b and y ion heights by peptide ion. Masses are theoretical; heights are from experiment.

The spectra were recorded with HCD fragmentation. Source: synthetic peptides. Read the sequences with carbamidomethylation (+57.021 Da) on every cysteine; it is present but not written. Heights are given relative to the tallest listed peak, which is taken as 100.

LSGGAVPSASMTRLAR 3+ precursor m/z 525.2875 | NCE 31
-----
(175.119, 5) y1
(201.123, 12) b2
(386.203, 2) b5
(496.769, 2) y9(2+)
(545.295, 81) y10(2+)
(594.830, 18) y11(2+)
(630.348, 9) y12(2+)
(658.859, 14) y13(2+)
(687.370, 100) y14(2+)
(730.886, 79) y15(2+)
(1089.583, 5) y10
-----

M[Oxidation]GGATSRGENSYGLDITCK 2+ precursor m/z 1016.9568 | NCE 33
-----
(147.113, 16) y1
(205.064, 5) b2
(262.086, 24) b3
(307.143, 100) y2
(408.191, 99) y3
(434.170, 4) b5
(521.275, 68) y4
(636.302, 34) y5
(642.767, 6) b13(2+)
(677.304, 5) b7
(756.823, 36) b15(2+)
(800.375, 5) y14(2+)
(806.408, 36) y7
(813.365, 4) b16(2+)
(863.368, 7) b9
(943.439, 13) y18(2+)
(969.471, 12) y8
(977.411, 5) b10
(1056.503, 5) y9
(1064.443, 13) b11
(1227.506, 13) b12
(1284.527, 6) b13
(1397.611, 12) b14
(1512.638, 27) b15
(1625.722, 7) b16
-----

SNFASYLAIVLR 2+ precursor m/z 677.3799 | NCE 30
-----
(175.119, 14) y1
(202.082, 100) b2
(288.203, 9) y2
(349.151, 56) b3
(387.271, 20) y3
(420.188, 7) b4
(500.355, 23) y4
(571.393, 51) y5
(684.477, 46) y6
(847.540, 39) y7
(934.572, 98) y8
(1005.609, 64) y9
(1152.678, 27) y10
-----

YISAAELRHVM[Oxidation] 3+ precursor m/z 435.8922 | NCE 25
-----
(166.053, 6) y1
(265.122, 3) y2
(277.155, 6) b2
(336.187, 2) y5(2+)
(436.226, 12) y7(2+)
(471.745, 6) y8(2+)
(506.261, 4) b5
(515.261, 100) y9(2+)
(558.282, 2) y4
(571.803, 16) y10(2+)
(671.366, 3) y5
(800.408, 3) y6
(871.445, 4) y7
-----

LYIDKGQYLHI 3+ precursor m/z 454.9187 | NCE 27
-----
(132.102, 3) y1
(269.161, 21) y2
(277.155, 18) b2
(382.245, 3) y3
(429.745, 22) y7(2+)
(487.259, 39) y8(2+)
(543.801, 100) y9(2+)
(545.308, 5) y4
(616.327, 3) b10(2+)
(625.332, 74) y10(2+)
(673.367, 2) y5
(730.388, 24) y6
(818.441, 7) b7
(858.483, 8) y7
(973.510, 16) y8
(981.504, 7) b8
-----

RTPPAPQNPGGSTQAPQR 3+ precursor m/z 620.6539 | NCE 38
-----
(175.119, 11) y1
(226.634, 2) b4(2+)
(258.156, 8) b2
(303.178, 2) y2
(310.679, 3) b6(2+)
(355.209, 2) b3
(400.230, 23) y3
(452.262, 2) b4
(471.267, 18) y4
(499.754, 14) y10(2+)
(523.299, 100) b5
(599.326, 11) y5
(620.352, 3) b6
(620.805, 1) y12(2+)
(700.374, 13) y6
(748.410, 18) b7
(787.406, 9) y7
(844.427, 26) y8
(862.453, 28) b8
(901.449, 37) y9
(998.501, 53) y10
(1112.544, 9) y11
(1240.603, 1) y12
-----

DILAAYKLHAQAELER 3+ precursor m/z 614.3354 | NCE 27
-----
(175.119, 11) y1
(229.118, 55) b2
(342.202, 29) b3
(413.239, 11) b4
(417.246, 3) y3
(477.244, 5) y8(2+)
(484.277, 3) b5
(513.293, 3) b9(2+)
(533.786, 5) y9(2+)
(546.288, 3) y4
(597.833, 11) y10(2+)
(617.325, 8) y5
(679.365, 32) y11(2+)
(714.883, 61) y12(2+)
(745.384, 8) y6
(750.402, 100) y13(2+)
(806.944, 79) y14(2+)
(816.421, 11) y7
(953.480, 11) y8
(1066.564, 5) y9
-----

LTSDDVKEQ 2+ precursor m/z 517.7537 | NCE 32
-----
(147.076, 12) y1
(215.139, 50) b2
(276.119, 4) y2
(404.214, 70) y3
(503.282, 36) y4
(618.309, 28) y5
(733.336, 26) y6
(820.368, 100) y7
(921.416, 40) y8
-----

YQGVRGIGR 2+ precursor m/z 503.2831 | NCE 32
-----
(175.119, 99) y1
(232.140, 14) y2
(302.664, 3) b5(2+)
(331.174, 7) b6(2+)
(345.224, 4) y3
(402.246, 20) y4
(448.219, 16) b4
(558.347, 49) y5
(604.320, 46) b5
(661.342, 100) b6
(774.426, 67) b7
(831.447, 64) b8
-----

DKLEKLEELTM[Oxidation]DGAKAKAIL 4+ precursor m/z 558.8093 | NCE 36
-----
(132.102, 100) y1
(244.129, 69) b2
(245.186, 38) y2
(307.679, 2) b5(2+)
(316.223, 4) y3
(322.229, 13) y6(2+)
(357.213, 33) b3
(357.747, 4) y7(2+)
(364.221, 16) b6(2+)
(386.258, 73) y8(2+)
(416.572, 4) y12(3+)
(428.742, 11) b7(2+)
(443.771, 5) y9(2+)
(444.318, 7) y4
(486.256, 35) b4
(493.264, 29) b8(2+)
(515.355, 15) y5
(517.289, 15) y10(2+)
(540.296, 7) y15(3+)
(549.806, 16) b9(2+)
(567.813, 36) y11(2+)
(582.994, 24) y16(3+)
(600.330, 15) b10(2+)
(614.351, 20) b5
(624.355, 29) y12(2+)
(626.008, 16) y17(3+)
(639.671, 5) b17(3+)
(643.450, 7) y6
(663.350, 24) b18(3+)
(663.703, 60) y18(3+)
(673.847, 9) b11(2+)
(688.876, 16) y13(2+)
(701.045, 4) b19(3+)
(706.401, 5) y19(3+)
(727.435, 11) b6
(731.361, 7) b12(2+)
(753.398, 20) y14(2+)
(771.509, 4) y8
(809.940, 7) y15(2+)
(856.477, 7) b7
(873.987, 9) y16(2+)
(886.536, 5) y9
(985.520, 7) b8
(1098.604, 4) b9
-----